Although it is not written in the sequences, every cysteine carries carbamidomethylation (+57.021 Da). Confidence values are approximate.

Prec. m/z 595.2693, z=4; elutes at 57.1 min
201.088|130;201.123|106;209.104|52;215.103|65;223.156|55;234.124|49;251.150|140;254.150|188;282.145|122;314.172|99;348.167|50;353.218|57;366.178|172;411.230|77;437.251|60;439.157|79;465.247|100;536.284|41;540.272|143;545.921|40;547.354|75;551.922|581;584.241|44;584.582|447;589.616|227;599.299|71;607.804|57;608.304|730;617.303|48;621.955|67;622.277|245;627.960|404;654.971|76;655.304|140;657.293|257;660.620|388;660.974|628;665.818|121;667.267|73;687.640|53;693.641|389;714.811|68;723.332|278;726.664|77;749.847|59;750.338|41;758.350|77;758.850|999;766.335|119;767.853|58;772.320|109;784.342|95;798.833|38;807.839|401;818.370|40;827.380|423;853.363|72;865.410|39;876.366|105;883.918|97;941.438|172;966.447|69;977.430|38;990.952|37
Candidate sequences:
#1 EAVVDLHADDSR[Label:13C(6)]IS[Phospho]EDETER[Label:13C(6)] (confidence 85%)
#2 EAVVDLHADDS[Phospho]R[Label:13C(6)]ISEDETER[Label:13C(6)] (confidence 10%)
Chemical formula: C80[13C]12H149N28O43P
Calculated monoisotopic mass: 2377.0474 Da
Source protein: Apoptotic chromatin condensation inducer in the nucleus (ACIN1, Q9UKV3)
Location: 885-904
Order not shown by the fragments: S11-S14, T18-R20
What each peak is (best match):
201.088|130 = b2;201.123|106 = none;209.104|52 = internal HA;215.103|65 = internal VD;223.156|55 = internal LH-28;234.124|49 = none;251.150|140 = internal LH;254.150|188 = none;282.145|122 = b3-18;314.172|99 = internal VVD;348.167|50 = none;353.218|57 = none;366.178|172 = internal DLH;411.230|77 = y3;437.251|60 = none;439.157|79 = internal HADD;465.247|100 = internal VDLH;536.284|41 = none;540.272|143 = y4;545.921|40 = none;547.354|75 = none;551.922|581 = none;584.241|44 = none;584.582|447 = y14^3+;589.616|227 = none;599.299|71 = none;607.804|57 = none;608.304|730 = y10-98^2+;617.303|48 = none;621.955|67 = none;622.277|245 = y15^3+;627.960|404 = none;654.971|76 = none;655.304|140 = y5;657.293|257 = y10^2+;660.620|388 = y16^3+;660.974|628 = none;665.818|121 = y11-98^2+;667.267|73 = none;687.640|53 = none;693.641|389 = y17^3+;714.811|68 = y11^2+;723.332|278 = y12-98^2+;726.664|77 = y18^3+;749.847|59 = none;750.338|41 = y19^3+;758.350|77 = none;758.850|999 = y13-98^2+;766.335|119 = y6-18;767.853|58 = none;772.320|109 = y12^2+;784.342|95 = y6;798.833|38 = y13-18^2+;807.839|401 = y13^2+;818.370|40 = none;827.380|423 = y14-98^2+;853.363|72 = y7-98;865.410|39 = none;876.366|105 = y14^2+;883.918|97 = y15-98^2+;941.438|172 = y16-98^2+;966.447|69 = y8-98;977.430|38 = none;990.952|37 = none

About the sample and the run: Sampled organism(s): Homo sapiens. The sample: strain: Jurkat (CD22BBz CAR clone) co-incubated with NALM6; material: cells; time: 15 min co-incubation; extract: phosphopeptides (TiO2 and Fe-NTA enrichment); fraction: high pH fraction 6. Enzymatic digestion was performed using trypsin. Run on Q Exactive HF-X, fragmented with HCD.